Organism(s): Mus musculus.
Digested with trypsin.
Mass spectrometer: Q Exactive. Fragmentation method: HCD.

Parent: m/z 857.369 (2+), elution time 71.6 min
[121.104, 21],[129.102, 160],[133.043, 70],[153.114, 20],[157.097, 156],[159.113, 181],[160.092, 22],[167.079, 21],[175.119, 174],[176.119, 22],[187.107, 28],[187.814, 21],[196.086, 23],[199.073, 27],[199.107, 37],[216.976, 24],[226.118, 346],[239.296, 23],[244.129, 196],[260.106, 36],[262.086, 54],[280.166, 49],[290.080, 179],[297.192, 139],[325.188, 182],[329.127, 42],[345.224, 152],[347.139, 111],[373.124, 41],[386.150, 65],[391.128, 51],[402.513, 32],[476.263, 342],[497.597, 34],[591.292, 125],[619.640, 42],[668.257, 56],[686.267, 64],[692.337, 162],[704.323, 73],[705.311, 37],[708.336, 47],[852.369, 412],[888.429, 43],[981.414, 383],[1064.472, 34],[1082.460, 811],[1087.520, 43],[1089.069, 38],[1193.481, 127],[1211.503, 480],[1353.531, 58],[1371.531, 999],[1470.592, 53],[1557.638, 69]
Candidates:
- GVSVC(+57.02)ETEC(+57.02)TDMGLR (prob. 0.99)
Calculated mass: 1712.7168 Da
Matched intensity: 86%
Bonds covered: 12 of 14
Protein match: Mitochondrial amidoxime reducing component 2 (Mtarc2, Q922Q1)
Residues: 70-84
Organism: Mus musculus
What each peak is:
* 175.119 = y1+ +R
* 345.224 = y3+ +GL
* 476.263 = y4+ +M
* 591.292 = y5+ +D
* 692.337 = y6+ +T
* 852.369 = y7+ +C(+57.02)
* 981.414 = y8+ +E
* 1082.460 = y9+ +T
* 1211.503 = y10+ +E
* 1371.531 = y11+ +C(+57.02)
* 686.267 = y11++
* 1470.592 = y12+ +V
* 1557.638 = y13+ +S
* 157.097 = b2+ +GV
* 244.129 = b3+ +S
* 1193.481 = y10-H2O+
* 1353.531 = y11-H2O+
* 226.118 = b3-H2O+
* 325.188 = b4-H2O+
* 129.102 = a2+
* 159.113 = int(VS-CO)
* 187.107 = int(VS)
* 260.106 = int(VC(+57.02))
* 262.086 = int(C(+57.02)T)
* 290.080 = int(C(+57.02)E)
* 329.127 = int(SVC(+57.02)-H2O)
* 347.139 = int(SVC(+57.02))
* 391.128 = int(C(+57.02)ET)
* 133.043 = immonium C(cam)